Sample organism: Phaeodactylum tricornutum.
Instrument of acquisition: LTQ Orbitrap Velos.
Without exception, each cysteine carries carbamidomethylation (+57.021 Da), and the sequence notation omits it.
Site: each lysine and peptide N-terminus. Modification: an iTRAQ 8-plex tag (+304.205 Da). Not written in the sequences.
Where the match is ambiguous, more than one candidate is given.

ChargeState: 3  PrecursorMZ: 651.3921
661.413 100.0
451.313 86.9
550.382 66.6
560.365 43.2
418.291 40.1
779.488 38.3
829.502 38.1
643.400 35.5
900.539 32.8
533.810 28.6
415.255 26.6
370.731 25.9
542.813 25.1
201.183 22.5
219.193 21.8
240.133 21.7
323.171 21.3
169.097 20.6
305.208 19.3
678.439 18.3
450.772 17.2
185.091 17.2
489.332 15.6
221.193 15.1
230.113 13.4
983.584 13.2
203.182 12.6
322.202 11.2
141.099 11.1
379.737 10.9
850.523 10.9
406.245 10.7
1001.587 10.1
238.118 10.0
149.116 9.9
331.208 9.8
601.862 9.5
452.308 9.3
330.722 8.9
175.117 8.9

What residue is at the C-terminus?
Lysine, i.e. K.

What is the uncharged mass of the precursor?
Subtract 1.00728 from the m/z and multiply the result by 3: 1951.154 Da.

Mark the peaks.
ion	m/z
int. PA-CO	141.099
int. PA	169.097
int. TQ	230.113
int. PAA	240.133
whole tag	305.208
y3-NH3²⁺	331.208
b1	418.291
y1	451.313
b2	489.332
y2	550.382
b3	560.365
b4-H2O	643.400
b4	661.413
y3	678.439
y4	779.488
b6	829.502
y5	850.523
b7	900.539
b8-H2O	983.584
b8	1001.587

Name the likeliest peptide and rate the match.
IAATPAATTATQVK
Est. probability: 99%